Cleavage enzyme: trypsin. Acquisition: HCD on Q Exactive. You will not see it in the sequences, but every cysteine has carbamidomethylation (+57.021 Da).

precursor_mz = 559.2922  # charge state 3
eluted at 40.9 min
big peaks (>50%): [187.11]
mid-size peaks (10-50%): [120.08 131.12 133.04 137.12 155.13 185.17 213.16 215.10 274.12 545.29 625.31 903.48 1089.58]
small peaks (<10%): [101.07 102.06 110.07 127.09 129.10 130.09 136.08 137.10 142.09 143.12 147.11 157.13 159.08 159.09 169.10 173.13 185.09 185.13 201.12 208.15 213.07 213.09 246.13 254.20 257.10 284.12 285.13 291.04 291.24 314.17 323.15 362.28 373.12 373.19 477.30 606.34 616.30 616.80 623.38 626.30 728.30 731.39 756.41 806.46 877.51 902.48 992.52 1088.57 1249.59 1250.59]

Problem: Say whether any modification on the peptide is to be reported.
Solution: Yes (a heavy SILAC label on K14 and a heavy SILAC label on K15).

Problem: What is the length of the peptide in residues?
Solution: 15 amino acid residues.

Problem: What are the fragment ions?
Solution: 155.13 y1 +K(+8) | 291.24 y2 +K(+8) | 362.28 y3 +A | 477.30 y4 +D | 606.34 y5 +E | 806.46 y7 +SL | 877.51 y8 +A | 992.52 y9 +D | 1089.58 y10 +P | 545.29 y10 2+ | 625.31 y11 2+ +C | 731.39 y13 2+ +VI | 215.10 b2 +DV | 314.17 b3 +V | 137.12 y1-H2O | 173.13 y3-NH3 2+ | 616.30 y11-H2O 2+ | 616.80 y11-NH3 2+ | 187.11 a2 | 159.08 int(AS) | 185.09 int(PD-CO) | 185.17 int(VI-CO) | 201.12 int(SL) | 208.15 int(AK(+8)) | 213.09 int(PD) | 213.16 int(VI) | 246.13 int(IC-CO) | 274.12 int(IC) | 284.12 int(PDA) | 373.12 int(CPD) | 373.19 int(VIC) | 102.06 imm E | 133.04 imm C(cam)

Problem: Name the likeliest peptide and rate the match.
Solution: DVVICPDASLEDAK(+8)K(+8)
Chance of being right: 0.99